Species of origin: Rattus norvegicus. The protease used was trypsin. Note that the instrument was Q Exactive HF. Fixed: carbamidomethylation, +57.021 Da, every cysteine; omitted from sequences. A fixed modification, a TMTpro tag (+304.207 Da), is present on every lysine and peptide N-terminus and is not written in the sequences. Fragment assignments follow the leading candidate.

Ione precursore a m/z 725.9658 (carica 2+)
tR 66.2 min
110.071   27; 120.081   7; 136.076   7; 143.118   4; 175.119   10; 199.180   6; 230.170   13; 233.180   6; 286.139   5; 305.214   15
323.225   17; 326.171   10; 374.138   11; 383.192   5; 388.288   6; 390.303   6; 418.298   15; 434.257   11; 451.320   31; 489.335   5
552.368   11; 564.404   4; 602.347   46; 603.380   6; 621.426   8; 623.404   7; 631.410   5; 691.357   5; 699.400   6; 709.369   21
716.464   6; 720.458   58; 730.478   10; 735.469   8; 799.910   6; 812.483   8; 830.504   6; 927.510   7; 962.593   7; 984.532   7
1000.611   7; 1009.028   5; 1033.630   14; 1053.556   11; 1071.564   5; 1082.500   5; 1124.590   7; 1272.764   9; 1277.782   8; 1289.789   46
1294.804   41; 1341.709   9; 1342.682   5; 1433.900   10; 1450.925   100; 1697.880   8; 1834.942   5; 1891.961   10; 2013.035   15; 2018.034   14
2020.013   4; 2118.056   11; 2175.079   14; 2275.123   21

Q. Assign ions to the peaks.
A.
ion	m/z
y1+	451.320
y2+	564.404
y3+	621.426
y4+	735.469
y6+	962.593
y7+	1033.630
b1+	418.298
b2+	489.335
b3+	603.380
b4+	716.464
b5+	830.504
b7+	1000.611
a1+	390.303
prec+	1450.925
cleaved tag	305.214

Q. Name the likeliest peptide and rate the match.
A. IANLNGLK
Certainty: 99%

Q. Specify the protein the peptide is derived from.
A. Dynein axonemal light chain 1 (Dnal1, A0A096MJZ0), residues 63 to 70.

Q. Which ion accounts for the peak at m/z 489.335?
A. The identity of the m/z 489.335 peak is b2+: the first 2 residues (IA), charge 1+.

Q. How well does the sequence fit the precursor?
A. Expected m/z 725.9655; deviation +0.4 ppm.

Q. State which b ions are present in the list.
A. b1, b2, b3, b4, b5 and b7.